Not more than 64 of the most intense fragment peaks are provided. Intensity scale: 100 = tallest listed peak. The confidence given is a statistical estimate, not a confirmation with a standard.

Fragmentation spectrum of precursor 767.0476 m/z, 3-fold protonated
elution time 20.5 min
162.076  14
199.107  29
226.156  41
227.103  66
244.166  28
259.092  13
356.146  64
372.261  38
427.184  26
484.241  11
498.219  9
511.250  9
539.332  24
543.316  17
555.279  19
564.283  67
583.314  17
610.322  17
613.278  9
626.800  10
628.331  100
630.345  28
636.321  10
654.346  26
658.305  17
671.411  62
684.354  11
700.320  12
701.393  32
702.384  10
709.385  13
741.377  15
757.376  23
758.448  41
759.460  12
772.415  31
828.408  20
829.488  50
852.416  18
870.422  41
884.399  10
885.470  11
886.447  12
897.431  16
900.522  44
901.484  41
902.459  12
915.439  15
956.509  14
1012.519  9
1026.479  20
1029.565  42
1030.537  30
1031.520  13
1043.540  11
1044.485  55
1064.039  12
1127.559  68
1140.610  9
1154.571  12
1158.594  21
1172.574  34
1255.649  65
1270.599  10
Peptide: SSPKEEVASEPEEAASPTTPKK, probability 98%
Modifications: none
Molecular formula: C97H159N25O39
Calculated monoisotopic mass: 2298.1227 Da
Mass error: -0.8 ppm
Cleavages seen: 12 of 21
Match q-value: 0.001
From protein: Nucleolar protein 56 (Nop56, Q9D6Z1)
Taxon: Mus musculus
Assigned peaks:
ion	m/z
y12^2	628.331
EP internal	227.103
y12	1255.649
EPE internal	356.146
y6	671.411
b10	1044.485
y8	829.488
y9	900.522
y10	1029.565
y7	758.448
PK internal	226.156
y3	372.261
PT internal	199.107
PKEEVA internal	654.346
PEEA internal	427.184
b7	757.376
y11	1158.594
b8	828.408
b10-18	1026.479
PKEEV internal	583.314
b6	658.305
b9-18	897.431
b9	915.439
EE internal	259.092
b13^2	700.320
PKEE internal	484.241
b12-18^2	626.800
b12	1270.599
y11-18	1140.610
PEEAA internal	498.219
b5-18	511.250
y10-17	1012.519

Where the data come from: The sample was obtained from Mus musculus. Conditions of this sample: strain: B16F10; material: cells; genotype: stable expression of TurboID-MFN2; extract: streptavidin pull-down of biotinylated proteins. The protease here was trypsin. Instrument used: Q Exactive. Fragmentation used: HCD.